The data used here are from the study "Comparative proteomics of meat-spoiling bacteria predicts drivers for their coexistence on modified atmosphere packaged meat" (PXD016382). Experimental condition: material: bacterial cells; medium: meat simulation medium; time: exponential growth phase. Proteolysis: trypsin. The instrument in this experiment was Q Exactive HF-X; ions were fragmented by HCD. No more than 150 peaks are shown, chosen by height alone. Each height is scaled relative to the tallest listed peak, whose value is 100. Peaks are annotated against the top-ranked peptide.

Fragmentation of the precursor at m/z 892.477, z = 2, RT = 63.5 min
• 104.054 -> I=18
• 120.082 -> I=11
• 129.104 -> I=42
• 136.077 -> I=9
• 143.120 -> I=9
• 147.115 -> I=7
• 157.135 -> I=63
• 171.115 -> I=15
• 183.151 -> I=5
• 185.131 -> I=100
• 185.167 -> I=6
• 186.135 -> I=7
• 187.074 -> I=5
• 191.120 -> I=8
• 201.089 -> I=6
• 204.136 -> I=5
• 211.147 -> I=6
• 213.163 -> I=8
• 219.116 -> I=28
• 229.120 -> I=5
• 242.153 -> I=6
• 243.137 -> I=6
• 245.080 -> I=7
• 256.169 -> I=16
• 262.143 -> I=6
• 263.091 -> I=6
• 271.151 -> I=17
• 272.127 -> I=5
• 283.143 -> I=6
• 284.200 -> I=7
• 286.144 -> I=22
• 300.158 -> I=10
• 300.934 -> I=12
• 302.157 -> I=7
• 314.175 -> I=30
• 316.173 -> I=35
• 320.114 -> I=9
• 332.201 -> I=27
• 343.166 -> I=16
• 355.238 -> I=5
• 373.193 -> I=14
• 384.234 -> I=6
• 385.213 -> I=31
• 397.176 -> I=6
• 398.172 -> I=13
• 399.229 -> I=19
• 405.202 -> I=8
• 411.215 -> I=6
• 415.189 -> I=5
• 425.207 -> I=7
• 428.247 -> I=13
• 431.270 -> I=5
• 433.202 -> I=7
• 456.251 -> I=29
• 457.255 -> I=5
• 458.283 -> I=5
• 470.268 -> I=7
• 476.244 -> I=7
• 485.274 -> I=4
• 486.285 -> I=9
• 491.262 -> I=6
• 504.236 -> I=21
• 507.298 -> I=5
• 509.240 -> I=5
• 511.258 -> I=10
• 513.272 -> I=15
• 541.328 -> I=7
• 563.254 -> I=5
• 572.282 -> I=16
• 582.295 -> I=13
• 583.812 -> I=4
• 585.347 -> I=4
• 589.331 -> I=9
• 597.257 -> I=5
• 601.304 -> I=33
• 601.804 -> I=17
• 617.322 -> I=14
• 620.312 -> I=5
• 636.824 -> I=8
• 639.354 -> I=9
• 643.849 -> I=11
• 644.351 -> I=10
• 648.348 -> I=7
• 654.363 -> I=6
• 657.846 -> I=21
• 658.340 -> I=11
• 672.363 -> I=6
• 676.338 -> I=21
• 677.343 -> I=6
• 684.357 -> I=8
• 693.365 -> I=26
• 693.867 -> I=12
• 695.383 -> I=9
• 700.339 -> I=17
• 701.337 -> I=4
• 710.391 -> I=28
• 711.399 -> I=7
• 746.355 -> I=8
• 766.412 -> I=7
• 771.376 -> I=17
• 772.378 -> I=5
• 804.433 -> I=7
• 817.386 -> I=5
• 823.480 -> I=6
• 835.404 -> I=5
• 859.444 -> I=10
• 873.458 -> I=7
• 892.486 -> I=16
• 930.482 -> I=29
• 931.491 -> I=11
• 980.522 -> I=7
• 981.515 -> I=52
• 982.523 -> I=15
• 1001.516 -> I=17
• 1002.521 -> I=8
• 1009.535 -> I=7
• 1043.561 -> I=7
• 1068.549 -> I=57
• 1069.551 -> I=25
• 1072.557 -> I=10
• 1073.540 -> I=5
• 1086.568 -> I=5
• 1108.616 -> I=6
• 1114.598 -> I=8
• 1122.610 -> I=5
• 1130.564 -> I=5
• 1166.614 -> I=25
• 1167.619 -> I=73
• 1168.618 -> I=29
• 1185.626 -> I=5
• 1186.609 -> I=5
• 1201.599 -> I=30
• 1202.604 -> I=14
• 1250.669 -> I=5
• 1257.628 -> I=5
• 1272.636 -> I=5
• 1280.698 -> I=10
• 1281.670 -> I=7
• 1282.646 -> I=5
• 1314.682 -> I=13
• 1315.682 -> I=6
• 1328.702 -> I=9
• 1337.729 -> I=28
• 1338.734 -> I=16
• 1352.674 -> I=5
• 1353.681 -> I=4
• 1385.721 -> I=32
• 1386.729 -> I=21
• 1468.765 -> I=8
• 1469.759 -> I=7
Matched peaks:
  147.115 y1
  262.143 y2
  425.207 y3
  572.282 y4
  700.339 y6
  771.376 y7
  981.515 y9
  491.262 y9²⁺
  1068.549 y10
  1167.619 y11
  1280.698 y12
  1337.729 y13
  1468.765 y14
  185.131 b2
  316.173 b3
  504.236 b5
  617.322 b6
  129.104 y1-H2O
  157.135 a2
  476.244 a5
  589.331 a6
  242.153 internal IAG
  302.157 internal MGI
  320.114 internal MMG
  433.202 internal LMMG
  104.054 immonium M
  120.082 immonium F
  136.077 immonium Y
  186.135 b2 iso1
  701.337 y6 iso1
  772.378 y7 iso1
  982.523 y9 iso1
  1069.551 y10 iso1
  1168.618 y11 iso1
  1338.734 y13 iso1
  1469.759 y14 iso1
Best match: ALMMGIVSPIAGAFYDK
Certainty: 99%
Also possible: none found
Explained intensity: 39% | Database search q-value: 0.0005 | Measured neutral mass: 1782.939 Da | Order not fixed by the main ion series: A1-L2, P9-I10, G12-A13